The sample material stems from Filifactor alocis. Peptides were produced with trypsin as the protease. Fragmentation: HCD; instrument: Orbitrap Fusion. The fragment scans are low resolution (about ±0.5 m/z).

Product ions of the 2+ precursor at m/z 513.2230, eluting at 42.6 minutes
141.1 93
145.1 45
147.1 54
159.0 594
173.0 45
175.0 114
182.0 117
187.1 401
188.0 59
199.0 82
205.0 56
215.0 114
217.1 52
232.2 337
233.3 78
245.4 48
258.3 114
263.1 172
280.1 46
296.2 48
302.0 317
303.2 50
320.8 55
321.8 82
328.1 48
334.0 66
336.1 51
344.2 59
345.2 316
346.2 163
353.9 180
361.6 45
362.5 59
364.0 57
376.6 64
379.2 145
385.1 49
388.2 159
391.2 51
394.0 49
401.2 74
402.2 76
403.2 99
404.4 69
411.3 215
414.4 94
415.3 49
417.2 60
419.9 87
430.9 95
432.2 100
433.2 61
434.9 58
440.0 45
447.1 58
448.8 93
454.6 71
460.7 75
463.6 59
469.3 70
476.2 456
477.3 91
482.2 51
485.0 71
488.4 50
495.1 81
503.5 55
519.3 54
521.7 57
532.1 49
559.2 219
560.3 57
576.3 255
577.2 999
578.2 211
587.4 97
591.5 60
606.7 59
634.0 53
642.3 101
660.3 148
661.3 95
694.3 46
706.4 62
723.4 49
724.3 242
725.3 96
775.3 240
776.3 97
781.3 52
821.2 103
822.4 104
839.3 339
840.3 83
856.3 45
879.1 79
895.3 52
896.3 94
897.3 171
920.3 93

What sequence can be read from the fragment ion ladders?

Neutral precursor mass: 1024.431 Da, from m/z 513.2230 at charge 2+.

y ions read from the C-terminal end; the starting point is water plus a proton (19.018):
y1 175.0: +156.0 = R
y2 232.2: +57.2 = G
y3 345.2: +113.0 = L/I
y4 476.2: +131.0 = M
y5 577.2: +101.0 = T
y6 724.3: +147.1 = possibly F, or M(+15.99)
y7 839.3: +115.0 = D
Beyond the last y ion, up to the whole peptide (MH+): 186.1 = a gap, perhaps W, or A + D, or E + G, or S + V

b-ion ladder, read starting at the N-terminus, from a single proton (1.007):
b? 187.1: +186.1 = a gap, perhaps W, or A + D, or E + G, or S + V
b? 302.0: +114.9 = D

These steps get as far as (186.1 Da)D(147.1 Da)TMLGR, leaving the gaps open. Any L could be I.

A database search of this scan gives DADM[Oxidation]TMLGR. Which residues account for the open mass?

- DA: calculated 186.064, observed 186.1
- M[Oxidation]: calculated 147.035, observed 147.1
Peptide mass: 1024.432 Da (calculated).

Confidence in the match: high, 99%
Ion assignments: 159.0 = a2 | 175.0 = y1 | 187.1 = b2 | 215.0 = y2-NH3 | 232.2 = y2 | 302.0 = b3 | 345.2 = y3 | 476.2 = y4 | 477.3 = y4 isotope | 532.1 = b5-H2O | 559.2 = y5-H2O | 577.2 = y5 | 578.2 = y5 isotope | 724.3 = y6 | 725.3 = y6 isotope | 839.3 = y7 | 840.3 = y7 isotope